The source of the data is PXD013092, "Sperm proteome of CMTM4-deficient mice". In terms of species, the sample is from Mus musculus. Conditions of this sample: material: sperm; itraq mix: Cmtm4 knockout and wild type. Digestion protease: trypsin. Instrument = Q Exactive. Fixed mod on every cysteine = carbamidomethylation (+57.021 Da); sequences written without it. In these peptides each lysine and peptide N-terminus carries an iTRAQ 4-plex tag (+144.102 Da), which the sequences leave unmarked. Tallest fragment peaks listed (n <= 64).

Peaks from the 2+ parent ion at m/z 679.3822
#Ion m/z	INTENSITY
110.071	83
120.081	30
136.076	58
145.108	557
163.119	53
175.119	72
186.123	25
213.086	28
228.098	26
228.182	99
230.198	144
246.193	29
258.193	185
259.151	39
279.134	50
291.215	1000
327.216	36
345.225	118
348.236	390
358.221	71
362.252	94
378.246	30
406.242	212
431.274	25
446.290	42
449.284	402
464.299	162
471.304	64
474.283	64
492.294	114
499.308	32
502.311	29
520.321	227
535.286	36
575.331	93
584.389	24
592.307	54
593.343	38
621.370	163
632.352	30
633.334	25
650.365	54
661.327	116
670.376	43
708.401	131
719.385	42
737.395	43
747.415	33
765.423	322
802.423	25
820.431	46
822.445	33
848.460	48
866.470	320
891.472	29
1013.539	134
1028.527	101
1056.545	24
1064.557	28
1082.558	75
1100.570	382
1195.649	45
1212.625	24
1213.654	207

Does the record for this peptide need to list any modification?
Modifications to report: none.

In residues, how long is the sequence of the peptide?
It has 11 residues.

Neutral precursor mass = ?
Subtract 1.00728 from the m/z and multiply the result by 2: 1356.750 Da.

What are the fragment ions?
y1 at 291.215; y2 at 348.236; y3 at 449.284; y4 at 520.321; y5 at 621.370; y6 at 708.401; y7 at 765.423; y8 at 866.470; y9 at 1013.539; y10 at 1100.570; b1 at 258.193; b2 at 345.225; b3 at 492.294; b4 at 593.343; b5 at 650.365; b6 at 737.395; y3-H2O at 431.274; y4-H2O at 502.311; y7-H2O at 747.415; y8-H2O at 848.460; y10-H2O at 1082.558; b2-H2O at 327.216; b3-H2O at 474.283; b4-H2O at 575.331; b5-H2O at 632.352; b6-H2O at 719.385; b7-H2O at 820.431; b8-H2O at 891.472; a1 at 230.198; a3 at 464.299; parent-H2O++ at 670.376; imm F at 120.081; tag ion at 145.108

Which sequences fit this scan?
ISFTGSTATGK
Reliability: very strong, 99%
Other possibilities: -

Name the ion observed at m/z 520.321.
At m/z 520.321: y4, corresponding to the last 4 residues (ATGK), charge 1+.

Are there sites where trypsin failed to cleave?
There are none.

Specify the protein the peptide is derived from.
Succinate-semialdehyde dehydrogenase, mitochondrial (Aldh5a1, Q8BWF0), residues 268 to 278.

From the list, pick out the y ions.
y1, y2, y3, y4, y5, y6, y7, y8, y9 and y10.